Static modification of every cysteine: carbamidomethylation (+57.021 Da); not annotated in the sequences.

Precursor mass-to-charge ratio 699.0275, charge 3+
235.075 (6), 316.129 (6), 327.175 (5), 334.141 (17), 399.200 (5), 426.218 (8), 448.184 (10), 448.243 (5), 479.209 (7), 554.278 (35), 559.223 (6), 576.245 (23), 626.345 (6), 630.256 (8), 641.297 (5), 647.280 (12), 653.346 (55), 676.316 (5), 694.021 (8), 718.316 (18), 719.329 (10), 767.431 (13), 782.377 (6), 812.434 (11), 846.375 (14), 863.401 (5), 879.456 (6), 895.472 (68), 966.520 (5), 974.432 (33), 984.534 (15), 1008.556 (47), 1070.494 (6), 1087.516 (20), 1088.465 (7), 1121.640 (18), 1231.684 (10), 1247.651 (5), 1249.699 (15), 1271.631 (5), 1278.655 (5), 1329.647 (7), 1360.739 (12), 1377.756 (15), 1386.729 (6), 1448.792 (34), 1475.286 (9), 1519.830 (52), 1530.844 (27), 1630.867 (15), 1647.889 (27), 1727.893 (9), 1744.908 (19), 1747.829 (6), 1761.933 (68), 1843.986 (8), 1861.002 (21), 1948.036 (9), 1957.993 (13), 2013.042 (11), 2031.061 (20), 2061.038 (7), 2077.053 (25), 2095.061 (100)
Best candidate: M(+15.99)SVNQAAQQLLEIVQNHR
ID confidence: confident
Formula: C87H147N29O29S; Theoretical neutral mass: 2094.0640 Da; Share of listed intensity explained: 77%; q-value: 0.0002; Source protein: Diphthine methyl ester synthase (Dph5, Q9CWQ0); Protein positions: 188-205; Protein's organism: Mus musculus
Peak annotations: y3 (426.218), y4 (554.278), y5 (653.346), y5^2 (327.175), y7 (895.472), y7^2 (448.243), y8 (1008.556), y9 (1121.640), y10 (1249.699), y11 (1377.756), y12 (1448.792), y13 (1519.830), y14 (1647.889), y15 (1761.933), y16 (1861.002), y17 (1948.036), b2 (235.075), b3 (334.141), b4 (448.184), b5 (576.245), b6 (647.280), b7 (718.316), b8 (846.375), b9 (974.432), b10 (1087.516), b12 (1329.647), y10-H2O (1231.684), y11-NH3 (1360.739), y14-NH3 (1630.867), y15-NH3 (1744.908), y16-NH3 (1843.986), b3-H2O (316.129), b6-NH3 (630.256), b8-CH4SO (782.377), b10-NH3 (1070.494), precursor (2095.061), int. QAAQ (399.200)

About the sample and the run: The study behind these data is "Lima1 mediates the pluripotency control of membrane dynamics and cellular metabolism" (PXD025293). Sample source (organism): Mus musculus. Sample details: treatment: proximity-dependent biotinylation of Lima1 interactors; extract: anti-biotin antibody enrichment of biotinylated peptides. The proteins had been digested by trypsin. Acquired on timsTOF Pro. Processing: isotope clusters collapsed and converted to charge 1; other peaks left as measured.